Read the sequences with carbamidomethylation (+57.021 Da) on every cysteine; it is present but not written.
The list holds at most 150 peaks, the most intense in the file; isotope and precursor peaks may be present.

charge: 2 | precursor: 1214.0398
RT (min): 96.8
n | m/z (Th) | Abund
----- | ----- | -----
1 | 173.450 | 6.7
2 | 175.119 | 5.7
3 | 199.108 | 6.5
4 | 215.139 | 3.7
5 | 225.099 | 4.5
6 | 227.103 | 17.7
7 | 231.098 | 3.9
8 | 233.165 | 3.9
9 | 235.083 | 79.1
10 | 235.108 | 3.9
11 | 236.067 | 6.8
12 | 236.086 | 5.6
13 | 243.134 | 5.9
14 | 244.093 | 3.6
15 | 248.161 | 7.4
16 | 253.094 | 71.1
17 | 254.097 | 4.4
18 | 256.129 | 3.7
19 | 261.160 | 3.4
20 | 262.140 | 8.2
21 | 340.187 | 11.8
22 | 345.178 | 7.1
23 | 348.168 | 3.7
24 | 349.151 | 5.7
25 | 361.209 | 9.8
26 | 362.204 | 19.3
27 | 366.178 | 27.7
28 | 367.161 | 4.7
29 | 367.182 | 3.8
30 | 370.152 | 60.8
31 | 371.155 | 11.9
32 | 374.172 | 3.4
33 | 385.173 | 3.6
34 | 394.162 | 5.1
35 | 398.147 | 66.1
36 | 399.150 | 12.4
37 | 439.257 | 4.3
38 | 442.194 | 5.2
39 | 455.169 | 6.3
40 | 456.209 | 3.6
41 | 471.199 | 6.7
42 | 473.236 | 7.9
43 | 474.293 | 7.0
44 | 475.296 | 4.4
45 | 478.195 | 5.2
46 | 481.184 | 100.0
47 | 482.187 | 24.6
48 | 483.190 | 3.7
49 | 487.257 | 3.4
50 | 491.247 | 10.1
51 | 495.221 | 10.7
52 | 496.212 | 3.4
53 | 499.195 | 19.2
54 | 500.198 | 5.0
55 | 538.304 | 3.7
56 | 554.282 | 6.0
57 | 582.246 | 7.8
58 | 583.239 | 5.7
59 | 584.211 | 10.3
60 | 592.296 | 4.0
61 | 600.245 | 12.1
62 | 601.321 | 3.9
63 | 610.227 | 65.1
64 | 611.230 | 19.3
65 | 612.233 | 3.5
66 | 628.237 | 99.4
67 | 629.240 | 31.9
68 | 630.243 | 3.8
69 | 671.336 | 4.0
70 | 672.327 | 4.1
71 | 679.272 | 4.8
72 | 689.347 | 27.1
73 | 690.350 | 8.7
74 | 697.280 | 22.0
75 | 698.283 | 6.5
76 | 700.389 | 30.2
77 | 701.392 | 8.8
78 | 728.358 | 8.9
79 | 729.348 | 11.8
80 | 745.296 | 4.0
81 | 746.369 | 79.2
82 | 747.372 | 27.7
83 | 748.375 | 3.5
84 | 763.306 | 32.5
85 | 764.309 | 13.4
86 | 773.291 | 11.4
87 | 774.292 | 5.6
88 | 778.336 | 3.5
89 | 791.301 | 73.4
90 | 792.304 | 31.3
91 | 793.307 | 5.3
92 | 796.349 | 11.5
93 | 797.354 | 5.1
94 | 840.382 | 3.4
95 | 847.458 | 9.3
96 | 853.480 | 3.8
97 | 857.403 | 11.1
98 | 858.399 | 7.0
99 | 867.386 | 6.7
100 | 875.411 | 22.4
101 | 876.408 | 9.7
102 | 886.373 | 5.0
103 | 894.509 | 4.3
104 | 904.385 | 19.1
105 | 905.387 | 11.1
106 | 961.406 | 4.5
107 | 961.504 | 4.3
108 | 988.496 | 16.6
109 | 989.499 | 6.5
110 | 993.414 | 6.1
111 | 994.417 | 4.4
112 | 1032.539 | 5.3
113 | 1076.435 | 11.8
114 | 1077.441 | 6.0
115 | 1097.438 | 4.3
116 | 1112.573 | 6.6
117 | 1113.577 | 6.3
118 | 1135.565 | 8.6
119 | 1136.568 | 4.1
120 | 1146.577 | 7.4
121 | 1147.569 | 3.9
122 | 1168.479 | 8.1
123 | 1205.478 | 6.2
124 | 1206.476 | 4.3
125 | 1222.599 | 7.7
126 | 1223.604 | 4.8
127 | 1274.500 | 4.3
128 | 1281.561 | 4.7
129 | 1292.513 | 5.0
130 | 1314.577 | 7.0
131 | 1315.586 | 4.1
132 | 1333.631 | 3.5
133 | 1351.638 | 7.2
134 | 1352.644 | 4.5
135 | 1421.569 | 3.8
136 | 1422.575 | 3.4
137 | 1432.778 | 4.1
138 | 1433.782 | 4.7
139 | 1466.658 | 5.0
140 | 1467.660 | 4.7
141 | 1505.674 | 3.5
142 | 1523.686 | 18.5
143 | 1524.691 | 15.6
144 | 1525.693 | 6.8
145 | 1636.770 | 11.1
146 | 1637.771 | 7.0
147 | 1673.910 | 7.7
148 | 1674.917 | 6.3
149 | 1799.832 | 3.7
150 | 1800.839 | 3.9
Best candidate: HN[-17.0265]YTEYLGDESFLEGPTENTK
Posterior probability: 75%
Neutral mass: 2426.065 Da
Peak annotations:
b4-H2O: 481.184
b5: 628.237
y7: 746.369
b2: 235.083
b6: 791.301
b3: 398.147
b5-H2O: 610.227
a3: 370.152
a6: 763.306
b5 M+1: 629.240
b6 M+1: 792.304
y7 M+1: 747.372
y6: 689.347
b4-H2O M+1: 482.187
y8: 875.411
y3: 362.204
b5-H2O M+1: 611.230
b4: 499.195
b7: 904.385
y14: 1523.686
y9: 988.496
y14 M+1: 1524.691
a6 M+1: 764.309
b3 M+1: 399.150
a5: 600.245
a3 M+1: 371.155
y7-NH3: 729.348
b9: 1076.435
b6-H2O: 773.291
y15: 1636.770
y8-H2O: 857.403
b7 M+1: 905.387
y4: 491.247
y8 M+1: 876.408
y7-H2O: 728.358
y6 M+1: 690.350
y10: 1135.565
y4-H2O: 473.236
y11: 1222.599
y2: 248.161
y12: 1351.638
y3-NH3: 345.178
y8-H2O M+1: 858.399
y15 M+1: 1637.771
y14 M+2: 1525.693
a4: 471.199
y9 M+1: 989.499
int PT: 199.108
b10: 1205.478
b9 M+1: 1077.441
int LE: 243.134
b2 M+1: 236.086
b6-H2O M+1: 774.292
b6 M+2: 793.307
int PTEN: 442.194
int YTE: 394.162
b7-H2O: 886.373
b4 M+1: 500.198
y13: 1466.658
b11: 1292.513
y11 M+1: 1223.604
y13 M+1: 1467.660
y12 M+1: 1352.644
b8: 961.406
b11-H2O: 1274.500
b10 M+1: 1206.476
y10 M+1: 1136.568
y6-NH3: 672.327
y6-H2O: 671.336
y5: 592.296
int TE: 231.098
int FL-CO: 233.165
int SF: 235.108
y16 M+1: 1800.839
b5 M+2: 630.243
b12-H2O: 1421.569
int GPT: 256.129
b4-H2O M+2: 483.190
int LE-CO: 215.139
y16: 1799.832
int EGPT: 385.173
int EN: 244.093
y12-H2O: 1333.631
y7 M+2: 748.375
y14-H2O: 1505.674
b5-H2O M+2: 612.233
int FL: 261.160
b12-H2O M+1: 1422.575

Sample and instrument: The sample originates from Fusobacterium nucleatum subsp. nucleatum ATCC 23726. Proteins were cut into peptides with trypsin. The fragmentation method was HCD, and the measurements were made on Orbitrap Fusion.